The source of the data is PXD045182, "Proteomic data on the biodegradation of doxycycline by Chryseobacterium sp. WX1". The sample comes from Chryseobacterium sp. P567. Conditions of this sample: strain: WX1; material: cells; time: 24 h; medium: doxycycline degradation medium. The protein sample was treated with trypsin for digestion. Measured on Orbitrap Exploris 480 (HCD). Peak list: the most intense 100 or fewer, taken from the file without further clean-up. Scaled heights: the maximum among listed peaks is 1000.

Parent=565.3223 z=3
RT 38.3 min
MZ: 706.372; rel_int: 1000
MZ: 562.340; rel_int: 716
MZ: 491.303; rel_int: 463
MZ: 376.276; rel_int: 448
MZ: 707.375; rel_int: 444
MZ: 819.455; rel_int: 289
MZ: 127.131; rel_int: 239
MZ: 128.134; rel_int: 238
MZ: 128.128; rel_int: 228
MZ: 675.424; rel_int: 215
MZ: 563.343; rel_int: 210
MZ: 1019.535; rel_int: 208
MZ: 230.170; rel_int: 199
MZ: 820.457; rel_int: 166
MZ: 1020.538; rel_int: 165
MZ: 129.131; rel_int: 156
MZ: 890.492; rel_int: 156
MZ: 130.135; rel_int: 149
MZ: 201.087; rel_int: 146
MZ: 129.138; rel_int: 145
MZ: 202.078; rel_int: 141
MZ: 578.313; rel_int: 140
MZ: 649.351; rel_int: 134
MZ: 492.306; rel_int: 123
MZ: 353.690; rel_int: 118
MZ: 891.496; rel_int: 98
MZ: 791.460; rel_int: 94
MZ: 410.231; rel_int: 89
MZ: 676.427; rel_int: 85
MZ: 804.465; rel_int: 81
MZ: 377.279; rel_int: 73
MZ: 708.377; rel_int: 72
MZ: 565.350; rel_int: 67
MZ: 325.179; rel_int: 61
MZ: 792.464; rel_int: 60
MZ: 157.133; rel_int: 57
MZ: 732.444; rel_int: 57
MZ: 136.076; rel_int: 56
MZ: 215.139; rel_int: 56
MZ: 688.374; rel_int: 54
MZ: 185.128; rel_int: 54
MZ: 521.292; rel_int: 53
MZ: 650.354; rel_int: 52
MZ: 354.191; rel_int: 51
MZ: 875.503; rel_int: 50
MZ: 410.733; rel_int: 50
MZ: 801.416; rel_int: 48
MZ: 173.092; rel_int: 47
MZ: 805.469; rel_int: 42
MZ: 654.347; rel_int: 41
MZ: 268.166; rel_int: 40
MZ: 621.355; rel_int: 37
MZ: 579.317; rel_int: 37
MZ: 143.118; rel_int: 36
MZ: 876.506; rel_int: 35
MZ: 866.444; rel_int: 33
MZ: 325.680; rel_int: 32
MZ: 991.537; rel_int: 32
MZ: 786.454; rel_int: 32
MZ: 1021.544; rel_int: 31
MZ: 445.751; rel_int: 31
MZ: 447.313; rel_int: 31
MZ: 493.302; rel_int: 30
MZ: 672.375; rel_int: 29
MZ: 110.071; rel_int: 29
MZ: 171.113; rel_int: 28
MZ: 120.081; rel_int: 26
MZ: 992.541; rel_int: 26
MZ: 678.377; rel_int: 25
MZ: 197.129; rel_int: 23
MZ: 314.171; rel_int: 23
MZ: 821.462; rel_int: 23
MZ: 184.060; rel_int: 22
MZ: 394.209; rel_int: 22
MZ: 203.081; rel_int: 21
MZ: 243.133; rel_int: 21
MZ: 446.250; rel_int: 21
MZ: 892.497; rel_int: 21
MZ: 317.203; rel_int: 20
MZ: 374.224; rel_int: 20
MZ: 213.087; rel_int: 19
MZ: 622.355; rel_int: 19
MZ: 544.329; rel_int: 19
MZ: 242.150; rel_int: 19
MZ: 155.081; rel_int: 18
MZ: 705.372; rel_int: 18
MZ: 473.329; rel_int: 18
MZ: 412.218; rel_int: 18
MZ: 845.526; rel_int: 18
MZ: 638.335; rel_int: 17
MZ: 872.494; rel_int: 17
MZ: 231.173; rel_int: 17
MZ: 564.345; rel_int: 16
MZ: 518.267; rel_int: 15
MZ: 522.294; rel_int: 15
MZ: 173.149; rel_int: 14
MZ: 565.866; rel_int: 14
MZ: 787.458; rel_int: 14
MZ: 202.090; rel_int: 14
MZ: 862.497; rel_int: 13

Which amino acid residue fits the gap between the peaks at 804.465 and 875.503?
Measured gap 71.038 versus residue mass 71.037: a match to alanine (A).

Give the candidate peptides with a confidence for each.
[TMT6plex]-SGFGAGLAELADK[TMT6plex] - 99%

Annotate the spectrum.
120.081  imm(F)
127.131  reporter ion
128.128  reporter ion
128.134  reporter ion
129.131  reporter ion
129.138  reporter ion
130.135  reporter ion
143.118  int. GL-CO
157.133  int. LA-CO
171.113  int. GL
173.092  int. AE-CO
185.128  int. LA
201.087  int. AE
202.090  int. AE 13C
215.139  int. EL-CO
230.170  whole tag
231.173  whole tag 13C
242.150  int. AGL
243.133  int. EL
314.171  int. LAE
317.203  b1
374.224  b2
376.276  y1
377.279  y1 13C
491.303  y2
492.306  y2 13C
493.302  a3
521.292  b3
522.294  b3 13C
544.329  y3-H2O
562.340  y3
563.343  y3 13C
564.345  y3 13C2
578.313  b4
579.317  b4 13C
621.355  a5
622.355  a5 13C
649.351  b5
650.354  b5 13C
675.424  y4
676.427  y4 13C
678.377  a6
706.372  b6
707.375  b6 13C
708.377  b6 13C2
786.454  y5-H2O
787.458  y5-H2O 13C
791.460  a7
792.464  a7 13C
804.465  y5
805.469  y5 13C
819.455  b7
820.457  b7 13C
821.462  b7 13C2
862.497  a8
875.503  y6
876.506  y6 13C
890.492  b8
891.496  b8 13C
892.497  b8 13C2
991.537  a9
992.541  a9 13C
1019.535  b9
1020.538  b9 13C
1021.544  b9 13C2

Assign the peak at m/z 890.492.
m/z 890.492 is due to b8, that is, the first 8 residues (SGFGAGLA), charge 1+.

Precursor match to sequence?
A theoretical m/z of 565.3224 puts the error at -0.1 ppm.

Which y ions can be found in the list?
y1, y2, y3, y4, y5 and y6.